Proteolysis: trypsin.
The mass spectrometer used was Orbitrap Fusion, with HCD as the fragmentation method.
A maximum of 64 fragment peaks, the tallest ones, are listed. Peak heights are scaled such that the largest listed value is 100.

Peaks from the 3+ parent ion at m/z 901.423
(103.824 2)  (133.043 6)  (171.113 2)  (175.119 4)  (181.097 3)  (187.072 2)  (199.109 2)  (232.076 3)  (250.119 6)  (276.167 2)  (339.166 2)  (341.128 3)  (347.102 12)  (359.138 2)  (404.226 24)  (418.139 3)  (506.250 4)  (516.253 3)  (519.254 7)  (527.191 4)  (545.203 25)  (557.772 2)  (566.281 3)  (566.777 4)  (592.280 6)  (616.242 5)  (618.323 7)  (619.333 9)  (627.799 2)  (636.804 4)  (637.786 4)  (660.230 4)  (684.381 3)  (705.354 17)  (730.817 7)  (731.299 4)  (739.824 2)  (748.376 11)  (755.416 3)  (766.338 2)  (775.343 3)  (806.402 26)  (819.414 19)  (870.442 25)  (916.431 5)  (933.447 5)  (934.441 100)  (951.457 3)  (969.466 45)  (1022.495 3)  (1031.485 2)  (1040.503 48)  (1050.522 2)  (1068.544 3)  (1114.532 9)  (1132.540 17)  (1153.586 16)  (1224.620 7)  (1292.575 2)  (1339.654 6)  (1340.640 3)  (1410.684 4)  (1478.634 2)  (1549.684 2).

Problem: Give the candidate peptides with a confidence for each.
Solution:
1. [+229.1629]-M[+15.9949]EIEADPTC[+57.0215]ADALAYTSVDGATR (99%)

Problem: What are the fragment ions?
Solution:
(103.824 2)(none)  (133.043 6)(C(cam) immonium)  (171.113 2)(int. PT-CO)  (175.119 4)(y1)  (181.097 3)(int. PT-H2O)  (187.072 2)(int. AD)  (199.109 2)(int. PT)  (232.076 3)(int. C[+57.0215]A)  (250.119 6)(none)  (276.167 2)(y2)  (339.166 2)(none)  (341.128 3)(int. PTC[+57.0215]-H2O)  (347.102 12)(int. C[+57.0215]AD)  (359.138 2)(int. PTC[+57.0215])  (404.226 24)(y4)  (418.139 3)(int. C[+57.0215]ADA)  (506.250 4)(b2)  (516.253 3)(none)  (519.254 7)(y5)  (527.191 4)(none)  (545.203 25)(int. PTC[+57.0215]AD)  (557.772 2)(none)  (566.281 3)(none)  (566.777 4)(none)  (592.280 6)(none)  (616.242 5)(int. PTC[+57.0215]ADA)  (618.323 7)(y6)  (619.333 9)(b3)  (627.799 2)(none)  (636.804 4)(none)  (637.786 4)(none)  (660.230 4)(none)  (684.381 3)(b4-CH4SO)  (705.354 17)(y7)  (730.817 7)(none)  (731.299 4)(none)  (739.824 2)(none)  (748.376 11)(b4)  (755.416 3)(b5-CH4SO)  (766.338 2)(none)  (775.343 3)(none)  (806.402 26)(y8)  (819.414 19)(b5)  (870.442 25)(b6-CH4SO)  (916.431 5)(b6-H2O)  (933.447 5)(none)  (934.441 100)(b6)  (951.457 3)(y9-H2O)  (969.466 45)(y9)  (1022.495 3)(y10-H2O)  (1031.485 2)(b7)  (1040.503 48)(y10)  (1050.522 2)(none)  (1068.544 3)(b8-CH4SO)  (1114.532 9)(b8-H2O)  (1132.540 17)(b8)  (1153.586 16)(y11)  (1224.620 7)(y12)  (1292.575 2)(b9)  (1339.654 6)(y13)  (1340.640 3)(none)  (1410.684 4)(y14)  (1478.634 2)(b11)  (1549.684 2)(b12).

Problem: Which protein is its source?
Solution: Hydroxyproline-rich glycoprotein gas28p (GAS28, O22458), residues 341 to 363 (other genes whose proteins hold it: 1).

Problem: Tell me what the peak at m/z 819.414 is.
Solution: For m/z 819.414, the assignment is b5: the first 5 residues (MEIEA), charge 1+.

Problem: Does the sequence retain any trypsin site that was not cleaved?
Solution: No missed cleavages.